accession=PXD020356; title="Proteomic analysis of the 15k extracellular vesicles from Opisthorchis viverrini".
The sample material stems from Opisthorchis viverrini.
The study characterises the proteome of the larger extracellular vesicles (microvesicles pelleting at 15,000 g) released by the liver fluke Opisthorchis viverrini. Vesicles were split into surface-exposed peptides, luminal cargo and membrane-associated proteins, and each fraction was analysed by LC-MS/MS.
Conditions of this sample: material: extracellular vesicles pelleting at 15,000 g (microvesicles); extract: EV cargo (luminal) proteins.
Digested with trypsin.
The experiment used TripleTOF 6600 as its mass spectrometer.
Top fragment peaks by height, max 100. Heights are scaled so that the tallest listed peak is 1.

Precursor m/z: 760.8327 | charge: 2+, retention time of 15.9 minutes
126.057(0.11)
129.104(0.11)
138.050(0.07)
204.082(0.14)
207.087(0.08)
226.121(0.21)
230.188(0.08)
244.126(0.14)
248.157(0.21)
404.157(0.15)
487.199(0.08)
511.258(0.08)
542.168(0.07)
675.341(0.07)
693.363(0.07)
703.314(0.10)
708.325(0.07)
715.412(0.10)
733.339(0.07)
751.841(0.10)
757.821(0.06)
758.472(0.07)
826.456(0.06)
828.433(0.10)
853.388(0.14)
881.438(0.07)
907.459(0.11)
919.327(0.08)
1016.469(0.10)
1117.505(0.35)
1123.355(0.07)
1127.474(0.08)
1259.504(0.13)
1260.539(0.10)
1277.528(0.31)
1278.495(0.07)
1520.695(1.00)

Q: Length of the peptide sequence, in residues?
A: 12 residues.

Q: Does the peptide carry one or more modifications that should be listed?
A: Yes, it has carbamidomethylation on C3 and carbamidomethylation on C6.

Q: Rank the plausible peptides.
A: DKC[Carbamidomethyl]TYC[Carbamidomethyl]MSVQTK
Reliability: very strong
Runners-up: -

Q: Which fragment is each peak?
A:
  248.16 y2
  693.36 y6
  853.39 y7
  1016.47 y8
  1117.51 y9
  1277.53 y10
  703.31 y11++
  244.13 b2
  404.16 b3
  675.34 y6-H2O
  1259.50 y10-H2O
  226.12 b2-H2O
  487.20 b4-H2O
  542.17 internal-YC[Carbamidomethyl]MS

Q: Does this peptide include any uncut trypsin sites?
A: The missed-cleavage count is 1, with no cut after K2.

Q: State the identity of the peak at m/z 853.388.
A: m/z 853.388 is labelled y7, which refers to the last 7 residues (CMSVQTK), charge 1+.

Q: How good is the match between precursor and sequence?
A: Against the calculated m/z of 760.8307, the error is +2.6 ppm.

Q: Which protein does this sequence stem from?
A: Snake toxin/toxin-like domain-containing protein (T265_12804, A0A075AIY4), residues 74 to 85.